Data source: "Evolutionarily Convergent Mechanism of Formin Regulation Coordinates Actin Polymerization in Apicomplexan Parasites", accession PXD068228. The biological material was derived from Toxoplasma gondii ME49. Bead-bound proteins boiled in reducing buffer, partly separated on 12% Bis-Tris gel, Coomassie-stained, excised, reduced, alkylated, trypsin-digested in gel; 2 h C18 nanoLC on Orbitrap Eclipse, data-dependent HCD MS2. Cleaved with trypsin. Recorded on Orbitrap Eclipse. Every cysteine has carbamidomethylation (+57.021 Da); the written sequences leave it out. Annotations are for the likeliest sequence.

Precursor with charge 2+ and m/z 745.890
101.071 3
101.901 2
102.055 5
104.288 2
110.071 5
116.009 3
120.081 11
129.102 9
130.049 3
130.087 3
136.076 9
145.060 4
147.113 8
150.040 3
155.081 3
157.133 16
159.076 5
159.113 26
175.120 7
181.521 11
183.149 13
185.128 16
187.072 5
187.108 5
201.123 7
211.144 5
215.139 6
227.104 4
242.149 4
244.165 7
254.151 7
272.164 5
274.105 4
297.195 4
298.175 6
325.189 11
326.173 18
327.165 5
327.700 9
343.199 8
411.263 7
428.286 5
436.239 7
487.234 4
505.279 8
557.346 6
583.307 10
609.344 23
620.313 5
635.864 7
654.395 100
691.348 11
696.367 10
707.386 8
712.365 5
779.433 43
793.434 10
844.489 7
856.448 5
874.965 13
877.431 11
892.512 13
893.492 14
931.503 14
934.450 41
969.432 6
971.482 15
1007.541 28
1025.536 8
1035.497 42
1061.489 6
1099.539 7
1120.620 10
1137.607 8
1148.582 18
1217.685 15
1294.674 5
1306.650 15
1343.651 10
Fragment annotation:
- y1 +K, 147.11
- y4 +CVV, 505.28
- y5 +D, 620.31
- y6 +A, 691.35
- y7 +W, 877.43
- y8 +G, 934.45
- y9 +T, 1035.50
- y10 +L, 1148.58
- y12 +GT, 1306.65
- b2 +AL, 185.13
- b3 +G, 242.15
- b4 +T, 343.20
- y1-H2O, 129.10
- y1-NH3, 130.09
- b4-H2O, 325.19
- a2, 157.13
- internal LGT-H2O, 254.15
- internal LGT, 272.16
First choice: ALGTLTGWADCVVK [0.99]
Elemental formula: C66H107N17O20S | Intensity explained: 28% | Protein: Regulator of chromosome condensation (RCC1) repeat-containing protein (TGME49_310290, S8ES19) | Position in protein: 396-409 | Protein's organism: Toxoplasma gondii | Precursor neutral mass: 1489.765 Da | Order not fixed by the main ion series: A1-L2, C11-V13